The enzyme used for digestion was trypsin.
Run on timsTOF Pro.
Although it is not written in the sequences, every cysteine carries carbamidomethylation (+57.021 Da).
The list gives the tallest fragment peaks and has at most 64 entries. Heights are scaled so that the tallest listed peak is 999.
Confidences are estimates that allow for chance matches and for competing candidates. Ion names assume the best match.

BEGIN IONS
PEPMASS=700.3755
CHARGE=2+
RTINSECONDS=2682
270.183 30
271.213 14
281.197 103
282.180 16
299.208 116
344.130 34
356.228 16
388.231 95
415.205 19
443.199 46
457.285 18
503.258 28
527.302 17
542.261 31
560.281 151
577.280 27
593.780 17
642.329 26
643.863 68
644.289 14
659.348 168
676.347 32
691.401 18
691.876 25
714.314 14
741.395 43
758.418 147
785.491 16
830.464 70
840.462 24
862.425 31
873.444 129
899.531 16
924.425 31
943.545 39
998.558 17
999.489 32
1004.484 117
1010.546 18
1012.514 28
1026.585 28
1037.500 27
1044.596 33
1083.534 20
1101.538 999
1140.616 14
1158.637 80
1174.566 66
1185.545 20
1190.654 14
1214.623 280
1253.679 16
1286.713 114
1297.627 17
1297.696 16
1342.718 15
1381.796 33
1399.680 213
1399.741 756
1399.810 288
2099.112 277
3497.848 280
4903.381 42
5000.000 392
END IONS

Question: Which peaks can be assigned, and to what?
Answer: y4 (388.231), y5 +D (503.258), y6 +G (560.281), y7 +V (659.348), y8 +V (758.418), y9 +D (873.444), y10 +M (1004.484), y11 +P (1101.538), y12 +L (1214.623), y13 +K (1342.718), b3 +GKL (299.208), b5 +PM (527.302), b6 +D (642.329), b7 +V (741.395), b8 +V (840.462), b10 +GD (1012.514), y11-H2O (1083.534), b3-H2O (281.197), b3-NH3 (282.180), a3 (271.213), prec (1399.741), internal PMD (344.130), internal PMDV (443.199), internal PMDVV (542.261)

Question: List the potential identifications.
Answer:
1. GKLPMDVVGDVGGR	99%

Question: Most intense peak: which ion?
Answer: The ion y11 accounts for m/z 1101.538: the last 11 residues (PMDVVGDVGGR), charge 1+.